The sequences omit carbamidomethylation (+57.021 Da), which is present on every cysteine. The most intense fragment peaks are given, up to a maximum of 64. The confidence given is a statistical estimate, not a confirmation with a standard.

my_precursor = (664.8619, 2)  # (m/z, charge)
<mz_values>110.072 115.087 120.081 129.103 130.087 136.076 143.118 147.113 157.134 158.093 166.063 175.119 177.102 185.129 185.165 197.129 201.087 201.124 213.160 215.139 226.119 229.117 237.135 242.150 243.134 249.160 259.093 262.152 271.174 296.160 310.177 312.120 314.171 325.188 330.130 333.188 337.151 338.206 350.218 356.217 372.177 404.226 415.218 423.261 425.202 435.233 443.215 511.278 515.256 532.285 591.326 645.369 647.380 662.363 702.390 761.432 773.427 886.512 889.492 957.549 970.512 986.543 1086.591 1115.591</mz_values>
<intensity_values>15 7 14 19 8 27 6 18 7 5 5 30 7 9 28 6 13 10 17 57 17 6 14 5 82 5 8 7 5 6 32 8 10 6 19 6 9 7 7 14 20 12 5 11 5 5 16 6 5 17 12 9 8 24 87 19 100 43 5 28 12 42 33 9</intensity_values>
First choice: LEEALAGLQAASR
Conf.: almost certain
Alternatives: -
Formula: C56H97N17O20
Bond coverage: 11 of 12
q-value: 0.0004
Protein: Thyroid receptor-interacting protein 11-like isoform X1 (LOC118276679, A0A9R0F092)
Residues: 1296-1308
Observed mass: 1327.709 Da
Annotation: y8 773.427; y7 702.390; b2 243.134; a2 215.139; y9 886.512; y11 1086.591; y1 175.119; y10 957.549; b3 372.177; internal EEA 330.130; y5 532.285; b4 443.215; internal EA 201.087; y4 404.226; internal EAL 314.171; y6 645.369; internal AL 185.129; internal EE 259.093; internal EEA-18 312.120; internal AL-28 157.134; y2 262.152; internal EAL-18 296.160; y3 333.188; y1-17 158.093; internal LQ 242.150; b4-18 425.202; a4 415.218; y5-17 515.256

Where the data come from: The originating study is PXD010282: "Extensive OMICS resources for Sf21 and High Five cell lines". The study's record names Spodoptera frugiperda and Trichoplusia ni. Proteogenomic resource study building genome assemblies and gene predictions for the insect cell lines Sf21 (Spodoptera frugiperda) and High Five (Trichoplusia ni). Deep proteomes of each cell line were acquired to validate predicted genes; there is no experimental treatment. Sample conditions: strain: Sf21; material: cells; extract: tryptic peptides, high pH reversed-phase prefractionated; method: MaxQuant Andromeda peak list, HCD FTMS. Proteolysis: trypsin. Charge deconvolution was applied to those fragments whose charge was readable.